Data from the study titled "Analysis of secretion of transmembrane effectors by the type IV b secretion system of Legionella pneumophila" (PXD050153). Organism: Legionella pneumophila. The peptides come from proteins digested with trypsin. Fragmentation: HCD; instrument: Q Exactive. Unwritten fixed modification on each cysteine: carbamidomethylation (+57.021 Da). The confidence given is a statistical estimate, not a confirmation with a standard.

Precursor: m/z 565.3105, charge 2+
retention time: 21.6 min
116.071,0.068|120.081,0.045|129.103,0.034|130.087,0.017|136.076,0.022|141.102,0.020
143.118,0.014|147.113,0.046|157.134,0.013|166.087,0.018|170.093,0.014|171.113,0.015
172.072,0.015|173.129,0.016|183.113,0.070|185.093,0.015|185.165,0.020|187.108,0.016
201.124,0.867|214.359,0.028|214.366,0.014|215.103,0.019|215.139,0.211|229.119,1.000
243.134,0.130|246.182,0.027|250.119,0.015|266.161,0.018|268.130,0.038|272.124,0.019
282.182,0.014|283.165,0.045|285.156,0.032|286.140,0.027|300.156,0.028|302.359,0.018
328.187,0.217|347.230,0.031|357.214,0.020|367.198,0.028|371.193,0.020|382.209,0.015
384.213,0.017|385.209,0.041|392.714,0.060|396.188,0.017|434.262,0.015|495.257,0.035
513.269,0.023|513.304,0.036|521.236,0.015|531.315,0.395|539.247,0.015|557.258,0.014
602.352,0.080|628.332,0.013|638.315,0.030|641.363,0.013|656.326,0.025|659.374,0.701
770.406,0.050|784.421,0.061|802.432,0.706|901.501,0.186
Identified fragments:
147.113 → y1
246.182 → y2
347.230 → y3
434.262 → y4
531.315 → y5
266.161 → y5(2+)
602.352 → y6
659.374 → y7
802.432 → y8
901.501 → y9
229.119 → b2
328.187 → b3
129.103 → y1-H2O
130.087 → y1-NH3
513.304 → y5-H2O
641.363 → y7-H2O
784.421 → y8-H2O
392.714 → y8-H2O(2+)
201.124 → a2
185.093 → internal-PS
215.139 → internal-VE(me)-CO
243.134 → internal-VE(me)
268.130 → internal-PST-H2O
272.124 → internal-E(me)GA
286.140 → internal-PST
300.156 → internal-VE(me)G
371.193 → internal-VE(me)GA
385.209 → internal-PSTV
Likeliest peptide: DLVE(me)GAPSTVK, probability 90%
Modifications: methylation on E4 | Monoisotopic mass: 1128.6027 Da | Precursor error: +3.4 ppm | Bonds covered: 9 of 10 | From protein: Large ribosomal subunit protein bL12 (rplL, Q5ZYQ1) | Observed mass: 1128.606 Da | Residues whose order the peaks leave open: D1-L2